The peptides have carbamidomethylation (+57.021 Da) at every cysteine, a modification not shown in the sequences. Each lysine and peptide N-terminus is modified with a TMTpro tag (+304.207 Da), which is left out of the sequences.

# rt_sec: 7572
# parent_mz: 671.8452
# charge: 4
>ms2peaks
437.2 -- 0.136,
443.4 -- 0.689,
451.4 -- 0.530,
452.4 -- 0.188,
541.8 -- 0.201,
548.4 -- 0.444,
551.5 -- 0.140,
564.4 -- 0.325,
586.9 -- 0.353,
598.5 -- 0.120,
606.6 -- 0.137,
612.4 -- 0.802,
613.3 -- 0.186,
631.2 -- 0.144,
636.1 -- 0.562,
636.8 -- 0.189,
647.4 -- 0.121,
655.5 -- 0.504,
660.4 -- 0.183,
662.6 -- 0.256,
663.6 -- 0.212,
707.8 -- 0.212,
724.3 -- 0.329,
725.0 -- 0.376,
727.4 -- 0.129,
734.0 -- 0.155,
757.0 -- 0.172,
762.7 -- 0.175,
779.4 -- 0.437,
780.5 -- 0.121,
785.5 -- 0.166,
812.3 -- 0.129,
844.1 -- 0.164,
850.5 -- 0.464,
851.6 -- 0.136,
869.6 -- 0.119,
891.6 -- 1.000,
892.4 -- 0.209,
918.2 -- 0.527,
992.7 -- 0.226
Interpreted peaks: 451.4 is y1 +K | 564.4 is y2 +L | 586.9 is y7^2+ | 655.5 is y8^2+ +H | 762.7 is y10^2+ +DV | 812.3 is y11^2+ +V | 869.6 is y12^2+ +D | 918.2 is y13^2+ +P | 612.4 is y13^3+ | 551.5 is b2 +MD | 779.4 is b4 +ID | 850.5 is b5 +A | 757.0 is b11^2+ | 785.5 is b12^2+ +G | 891.6 is b14^2+ +PD | 992.7 is b15^2+ +W(+15.99) | 452.4 is y1 M+1 | 780.5 is b4 M+1 | 851.6 is b5 M+1
Top hit: MDIDAPDVDVHGPDW(+15.99)HLK
Conf.: favoured, 75%
Other contenders: MDIDAPDVDVHGPDWH(+15.99)LK [outside chance, 15%]
Source protein: Neuroblast differentiation-associated protein AHNAK (AHNAK, Q09666)
Neutral mass: 2683.352 Da

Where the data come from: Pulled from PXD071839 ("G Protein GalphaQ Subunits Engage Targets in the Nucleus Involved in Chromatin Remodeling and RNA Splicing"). Taxonomy: Homo sapiens. Experimental condition: strain: HEK293A; material: cells; extract: streptavidin pulldown of biotinylated proteins; multiplexed conditions: Galphaq(Q209L)-TurboID, Galphaq(wild type)-TurboID, TurboID-CaaX control. Peptides were generated by digestion with trypsin. Spectra were acquired by CID fragmentation; the instrument was Orbitrap Fusion. Fragment m/z values are accurate only to about 0.5.